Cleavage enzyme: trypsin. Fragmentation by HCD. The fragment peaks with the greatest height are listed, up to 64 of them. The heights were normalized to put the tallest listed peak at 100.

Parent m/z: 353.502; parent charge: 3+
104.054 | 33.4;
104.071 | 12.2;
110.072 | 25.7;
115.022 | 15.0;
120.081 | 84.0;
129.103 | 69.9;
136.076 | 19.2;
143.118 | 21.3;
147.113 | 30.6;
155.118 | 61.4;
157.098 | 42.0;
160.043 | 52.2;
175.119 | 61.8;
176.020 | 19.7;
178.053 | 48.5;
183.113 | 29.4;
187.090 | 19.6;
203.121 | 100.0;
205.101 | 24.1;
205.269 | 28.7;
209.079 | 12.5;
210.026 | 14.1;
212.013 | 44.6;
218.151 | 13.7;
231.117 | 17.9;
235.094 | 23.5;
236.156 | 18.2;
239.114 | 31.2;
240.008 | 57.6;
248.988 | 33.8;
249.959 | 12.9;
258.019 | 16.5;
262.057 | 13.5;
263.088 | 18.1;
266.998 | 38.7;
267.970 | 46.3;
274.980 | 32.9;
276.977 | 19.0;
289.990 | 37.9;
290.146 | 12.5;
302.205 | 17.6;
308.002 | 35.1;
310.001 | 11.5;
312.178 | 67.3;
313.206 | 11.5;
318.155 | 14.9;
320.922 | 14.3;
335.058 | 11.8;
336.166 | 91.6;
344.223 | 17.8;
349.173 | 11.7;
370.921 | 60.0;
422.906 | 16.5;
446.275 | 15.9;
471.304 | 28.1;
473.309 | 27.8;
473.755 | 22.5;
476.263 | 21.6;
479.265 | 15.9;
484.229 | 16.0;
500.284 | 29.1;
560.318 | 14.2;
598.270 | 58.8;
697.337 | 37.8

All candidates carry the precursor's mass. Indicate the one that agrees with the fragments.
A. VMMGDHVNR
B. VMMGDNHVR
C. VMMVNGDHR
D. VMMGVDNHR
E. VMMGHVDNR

Choose C, VMMVNGDHR. Matches among the b and y ions: 4 for A, 4 for B, 7 for C, 5 for D and 4 for E.

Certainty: 99%
Marked peaks: 104.05 (imm M), 110.07 (imm H), 175.12 (y1), 203.12 (a2), 205.10 (y3-H2O++), 231.12 (b2), 312.18 (y2), 349.17 (y6++), 484.23 (y4), 598.27 (y5), 697.34 (y6)